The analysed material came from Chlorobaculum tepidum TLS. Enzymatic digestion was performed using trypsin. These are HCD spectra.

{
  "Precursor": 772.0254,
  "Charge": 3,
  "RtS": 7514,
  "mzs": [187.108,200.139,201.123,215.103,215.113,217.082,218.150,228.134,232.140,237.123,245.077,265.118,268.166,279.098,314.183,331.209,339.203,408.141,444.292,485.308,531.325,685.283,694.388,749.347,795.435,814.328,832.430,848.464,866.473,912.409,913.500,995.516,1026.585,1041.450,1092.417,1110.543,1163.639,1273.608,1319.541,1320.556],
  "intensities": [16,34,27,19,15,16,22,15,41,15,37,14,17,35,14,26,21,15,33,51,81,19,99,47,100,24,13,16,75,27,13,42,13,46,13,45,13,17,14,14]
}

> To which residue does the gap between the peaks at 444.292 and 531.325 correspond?
Gap 87.033: serine (S), residue mass 87.032.

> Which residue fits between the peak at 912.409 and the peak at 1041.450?
Difference 129.041, in line with glutamate (E) (residue mass 129.043).

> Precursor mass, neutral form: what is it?
That works out to 2313.054 Da: (m/z − 1.00728) × 3.

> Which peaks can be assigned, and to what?
200.139: a2
201.123: internal-SL
215.113: y2-NH3
217.082: internal-DE-CO
228.134: b2
232.140: y2
237.123: internal-TY-CO
245.077: internal-DE
265.118: internal-TY
279.098: internal-DY
314.183: y3-NH3
331.209: y3
339.203: b3-NH3
408.141: internal-EYD
444.292: y4
531.325: y5
694.388: y6
749.347: b6
795.435: y7
848.464: y8-H2O
866.473: y8
912.409: b7
995.516: y9
1041.450: b8
1110.543: y10
1273.608: y11
1319.541: b10
1320.556: b10 isotope

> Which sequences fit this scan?
NLKDDYYEYDEATYSLVGR
How sure: secure

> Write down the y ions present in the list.
y2, y3, y4, y5, y6, y7, y8, y9, y10 and y11.